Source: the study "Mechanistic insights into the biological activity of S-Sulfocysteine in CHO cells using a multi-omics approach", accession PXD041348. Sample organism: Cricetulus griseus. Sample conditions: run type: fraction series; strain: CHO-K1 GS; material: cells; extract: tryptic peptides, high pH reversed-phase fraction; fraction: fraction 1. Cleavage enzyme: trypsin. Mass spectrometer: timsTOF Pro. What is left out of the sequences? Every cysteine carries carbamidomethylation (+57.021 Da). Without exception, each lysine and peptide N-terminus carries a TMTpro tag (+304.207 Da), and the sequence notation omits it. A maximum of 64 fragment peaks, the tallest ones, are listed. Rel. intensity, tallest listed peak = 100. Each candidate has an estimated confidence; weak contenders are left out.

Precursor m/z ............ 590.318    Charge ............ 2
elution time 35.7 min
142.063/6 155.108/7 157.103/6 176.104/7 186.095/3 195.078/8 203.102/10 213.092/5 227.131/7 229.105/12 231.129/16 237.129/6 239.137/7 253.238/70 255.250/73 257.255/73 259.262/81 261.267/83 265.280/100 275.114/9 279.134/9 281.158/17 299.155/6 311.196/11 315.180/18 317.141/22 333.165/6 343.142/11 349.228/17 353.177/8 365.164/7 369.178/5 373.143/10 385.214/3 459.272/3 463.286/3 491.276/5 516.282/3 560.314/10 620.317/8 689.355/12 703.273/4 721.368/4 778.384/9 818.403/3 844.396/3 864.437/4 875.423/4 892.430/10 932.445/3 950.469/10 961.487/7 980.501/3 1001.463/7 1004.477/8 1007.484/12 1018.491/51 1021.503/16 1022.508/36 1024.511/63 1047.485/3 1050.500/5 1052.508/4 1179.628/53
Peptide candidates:
  GEETGNIR (confidence 90%)
Explained intensity: 11%; Bonds covered: 6 of 7; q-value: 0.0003; Observed mass: 1178.621 Da; Residues whose order the peaks leave open: I7-R8
Peak identities:
  385.214 y3-NH3
  459.272 y4
  463.286 a2
  491.276 b2
  560.314 y5
  620.317 b3
  689.355 y6
  721.368 b4
  778.384 b5
  818.403 y7
  864.437 a6
  892.430 b6
  1179.628 p